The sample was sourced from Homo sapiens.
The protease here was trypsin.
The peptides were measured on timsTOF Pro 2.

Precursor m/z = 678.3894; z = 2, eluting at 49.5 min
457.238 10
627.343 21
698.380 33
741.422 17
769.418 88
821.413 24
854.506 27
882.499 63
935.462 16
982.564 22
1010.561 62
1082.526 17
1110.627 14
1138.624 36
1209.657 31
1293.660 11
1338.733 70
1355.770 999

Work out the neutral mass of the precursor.
Mass (neutral) 1354.764 Da, computed as (m/z − 1.00728) × 2.

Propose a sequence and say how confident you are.
#1 RVELEAALQQAK (confident, 99%)

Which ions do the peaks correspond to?
457.24 y(4)-NH3, 627.34 b(5), 698.38 b(6), 741.42 a(7), 769.42 b(7), 854.51 a(8), 882.50 b(8), 982.56 a(9), 1010.56 b(9), 1110.63 a(10), 1138.62 b(10), 1209.66 b(11)